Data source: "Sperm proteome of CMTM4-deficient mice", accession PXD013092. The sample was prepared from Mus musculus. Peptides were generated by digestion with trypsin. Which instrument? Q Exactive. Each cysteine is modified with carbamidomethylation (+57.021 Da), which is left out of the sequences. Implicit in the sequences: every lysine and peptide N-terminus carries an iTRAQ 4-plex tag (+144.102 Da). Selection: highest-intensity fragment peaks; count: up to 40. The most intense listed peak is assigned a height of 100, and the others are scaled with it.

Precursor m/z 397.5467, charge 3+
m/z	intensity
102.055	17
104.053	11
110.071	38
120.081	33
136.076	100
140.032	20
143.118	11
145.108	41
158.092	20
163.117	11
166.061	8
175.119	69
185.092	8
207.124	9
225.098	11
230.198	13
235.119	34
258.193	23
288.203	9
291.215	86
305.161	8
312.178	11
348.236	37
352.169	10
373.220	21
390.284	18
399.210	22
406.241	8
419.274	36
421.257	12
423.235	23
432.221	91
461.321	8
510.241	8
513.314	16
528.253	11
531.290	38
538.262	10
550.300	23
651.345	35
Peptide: LYELESHR
Estimated confidence: near certain, 99%
Molecular formula: C50[13C]3H83N14[15N]O16
Calculated monoisotopic mass: 1189.6213 Da
Precursor mass error: -2.6 ppm
Intensity explained: 40%
Backbone bonds with an ion: 7 of 7
Species: Mus musculus
Order not fixed by the main ion series: none
Annotated peaks: 102.06 is imm. E; 110.07 is imm. H; 136.08 is imm. Y; 145.11 is cleaved tag; 158.09 is y1-NH3; 175.12 is y1; 230.20 is a1; 258.19 is b1; 312.18 is y2; 399.21 is y3; 421.26 is b2; 510.24 is y4-H2O; 528.25 is y4; 550.30 is b3